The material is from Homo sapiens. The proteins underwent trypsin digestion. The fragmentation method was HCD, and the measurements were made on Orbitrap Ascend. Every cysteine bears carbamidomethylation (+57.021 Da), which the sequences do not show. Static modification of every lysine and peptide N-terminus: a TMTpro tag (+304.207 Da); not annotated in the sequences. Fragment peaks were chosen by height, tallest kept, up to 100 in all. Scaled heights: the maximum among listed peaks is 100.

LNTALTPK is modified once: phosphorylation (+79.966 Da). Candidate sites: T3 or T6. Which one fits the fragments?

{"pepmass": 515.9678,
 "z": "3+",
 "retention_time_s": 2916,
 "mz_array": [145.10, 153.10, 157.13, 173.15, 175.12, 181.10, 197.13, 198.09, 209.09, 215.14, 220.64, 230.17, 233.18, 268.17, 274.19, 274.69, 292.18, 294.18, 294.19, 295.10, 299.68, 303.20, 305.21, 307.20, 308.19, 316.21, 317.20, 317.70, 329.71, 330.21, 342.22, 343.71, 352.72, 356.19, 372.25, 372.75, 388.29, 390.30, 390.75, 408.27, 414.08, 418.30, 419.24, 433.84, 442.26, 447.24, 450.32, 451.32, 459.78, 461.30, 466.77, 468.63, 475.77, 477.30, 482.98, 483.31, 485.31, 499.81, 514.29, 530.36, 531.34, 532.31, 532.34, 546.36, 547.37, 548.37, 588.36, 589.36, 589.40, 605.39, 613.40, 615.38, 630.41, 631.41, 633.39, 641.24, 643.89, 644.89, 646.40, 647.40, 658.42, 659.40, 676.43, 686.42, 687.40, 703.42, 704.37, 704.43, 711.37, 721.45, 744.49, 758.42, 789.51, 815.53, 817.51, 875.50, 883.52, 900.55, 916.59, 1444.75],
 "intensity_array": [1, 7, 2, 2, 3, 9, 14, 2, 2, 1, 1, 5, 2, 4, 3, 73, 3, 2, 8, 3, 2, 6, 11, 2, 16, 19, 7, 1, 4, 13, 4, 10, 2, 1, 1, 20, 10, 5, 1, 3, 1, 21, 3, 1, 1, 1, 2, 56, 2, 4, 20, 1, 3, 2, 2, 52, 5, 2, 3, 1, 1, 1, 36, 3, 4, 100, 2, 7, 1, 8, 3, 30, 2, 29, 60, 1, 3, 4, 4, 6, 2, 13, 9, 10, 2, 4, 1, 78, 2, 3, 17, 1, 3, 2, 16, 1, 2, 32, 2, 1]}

It sits on T6: LNTALT(ph)PK. Localization to T6 is in line with b3 at 633.39, b4 at 704.43 and b5 at 817.51; localization to T3 is not.

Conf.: 99%
Peak annotations:
274.69 → y2++
295.10 → internal LT(ph)
305.21 → tag ion
316.21 → y3-H3PO4++
356.19 → y3-H2O++
372.75 → y4-H3PO4++
390.30 → a1
408.27 → y5-H3PO4++
418.30 → b1
451.32 → y1
483.31 → precursor-H3PO4+++
530.36 → y2-H2O
532.34 → b2
548.37 → y2
605.39 → a3
615.38 → b3-H2O
631.41 → y3-H3PO4
633.39 → b3
676.43 → a4
686.42 → b4-H2O
687.40 → b4-NH3
704.43 → b4
711.37 → y3-H2O
744.49 → y4-H3PO4
789.51 → a5
815.53 → y5-H3PO4
817.51 → b5
900.55 → b6-H3PO4
916.59 → y6-H3PO4